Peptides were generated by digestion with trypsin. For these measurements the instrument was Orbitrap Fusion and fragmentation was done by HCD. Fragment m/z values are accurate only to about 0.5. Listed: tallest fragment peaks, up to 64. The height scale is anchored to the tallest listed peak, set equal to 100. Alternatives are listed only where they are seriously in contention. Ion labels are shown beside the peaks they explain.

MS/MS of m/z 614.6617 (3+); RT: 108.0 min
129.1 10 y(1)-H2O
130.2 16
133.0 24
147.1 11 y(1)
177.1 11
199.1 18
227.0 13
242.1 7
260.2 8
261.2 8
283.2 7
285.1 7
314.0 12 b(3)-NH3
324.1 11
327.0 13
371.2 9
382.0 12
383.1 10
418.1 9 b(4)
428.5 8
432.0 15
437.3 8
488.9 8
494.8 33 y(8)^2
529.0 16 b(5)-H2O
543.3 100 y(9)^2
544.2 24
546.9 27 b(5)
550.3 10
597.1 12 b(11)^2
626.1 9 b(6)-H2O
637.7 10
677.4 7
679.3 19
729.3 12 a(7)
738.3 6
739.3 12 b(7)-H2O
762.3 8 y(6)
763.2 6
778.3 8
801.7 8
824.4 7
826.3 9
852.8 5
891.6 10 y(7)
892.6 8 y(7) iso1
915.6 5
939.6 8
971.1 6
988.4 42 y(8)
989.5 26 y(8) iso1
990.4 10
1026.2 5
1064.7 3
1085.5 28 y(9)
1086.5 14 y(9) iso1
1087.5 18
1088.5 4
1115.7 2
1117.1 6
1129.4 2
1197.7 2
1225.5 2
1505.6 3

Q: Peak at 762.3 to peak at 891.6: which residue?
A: The separation is 129.3, consistent with glutamate (E) at residue mass 129.0.

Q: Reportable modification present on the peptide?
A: Negative.

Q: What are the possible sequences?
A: QMASEPLPPELLEFLK
Match probability: 99%

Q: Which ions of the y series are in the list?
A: y1, y6, y7, y8 and y9.

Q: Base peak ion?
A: You are looking at y(9)^2 at m/z 543.3, which corresponds to the last 9 residues (PPELLEFLK), charge 2+.

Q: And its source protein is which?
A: glutathione transferase (gstt1.L, Q6INS0), residues 220 to 235.